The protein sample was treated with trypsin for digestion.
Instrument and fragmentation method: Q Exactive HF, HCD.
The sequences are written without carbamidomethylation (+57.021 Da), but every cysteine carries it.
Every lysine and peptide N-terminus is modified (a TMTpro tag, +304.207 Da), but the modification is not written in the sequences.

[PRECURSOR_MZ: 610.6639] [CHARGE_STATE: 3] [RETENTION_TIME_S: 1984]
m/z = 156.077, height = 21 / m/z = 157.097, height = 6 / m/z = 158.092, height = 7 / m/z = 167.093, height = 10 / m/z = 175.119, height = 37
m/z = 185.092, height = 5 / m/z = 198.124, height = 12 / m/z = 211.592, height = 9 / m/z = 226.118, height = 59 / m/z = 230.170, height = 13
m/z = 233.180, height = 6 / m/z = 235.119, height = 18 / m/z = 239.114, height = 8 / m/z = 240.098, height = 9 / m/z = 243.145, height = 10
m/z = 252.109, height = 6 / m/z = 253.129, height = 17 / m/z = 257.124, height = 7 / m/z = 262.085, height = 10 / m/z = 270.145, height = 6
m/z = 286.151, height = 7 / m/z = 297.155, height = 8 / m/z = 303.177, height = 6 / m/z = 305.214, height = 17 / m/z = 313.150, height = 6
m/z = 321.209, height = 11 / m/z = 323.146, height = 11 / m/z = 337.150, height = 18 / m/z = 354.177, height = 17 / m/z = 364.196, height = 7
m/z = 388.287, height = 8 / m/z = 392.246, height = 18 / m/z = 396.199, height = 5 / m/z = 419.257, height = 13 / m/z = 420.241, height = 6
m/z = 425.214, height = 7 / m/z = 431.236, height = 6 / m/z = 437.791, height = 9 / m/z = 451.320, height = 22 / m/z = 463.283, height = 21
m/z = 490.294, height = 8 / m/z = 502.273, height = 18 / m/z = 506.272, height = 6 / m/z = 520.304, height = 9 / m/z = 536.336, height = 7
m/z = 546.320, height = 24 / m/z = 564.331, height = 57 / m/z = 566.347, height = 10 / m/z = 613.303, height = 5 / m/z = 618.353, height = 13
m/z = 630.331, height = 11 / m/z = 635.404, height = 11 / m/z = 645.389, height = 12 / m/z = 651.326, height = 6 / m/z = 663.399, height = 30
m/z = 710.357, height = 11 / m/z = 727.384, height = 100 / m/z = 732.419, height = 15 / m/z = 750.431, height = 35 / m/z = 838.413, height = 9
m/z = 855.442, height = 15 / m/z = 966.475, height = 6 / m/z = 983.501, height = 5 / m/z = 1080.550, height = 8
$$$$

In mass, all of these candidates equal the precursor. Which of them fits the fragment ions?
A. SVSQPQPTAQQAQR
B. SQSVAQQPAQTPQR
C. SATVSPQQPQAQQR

Answer C: SATVSPQQPQAQQR.

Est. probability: 0.99
Interpreted peaks: 157.097 int SP-CO | 158.092 y1-NH3 | 175.119 y1 | 185.092 int SP | 198.124 int PQ-CO | 226.118 int PQ | 257.124 int QQ | 286.151 y2-NH3 | 297.155 int PQA | 303.177 y2 | 305.214 cleaved tag | 313.150 int SPQ | 354.177 int PQQ | 364.196 y6 2+ | 392.246 b1 | 425.214 int QPQA | 431.236 y3 | 463.283 b2 | 502.273 y4 | 536.336 a3 | 546.320 b3-H2O | 564.331 b3 | 613.303 y5-NH3 | 630.331 y5 | 635.404 a4 | 645.389 b4-H2O | 663.399 b4 | 710.357 y6-NH3 | 727.384 y6 | 732.419 b5-H2O | 750.431 b5 | 838.413 y7-NH3 | 855.442 y7 | 966.475 y8-NH3 | 983.501 y8 | 1080.550 y9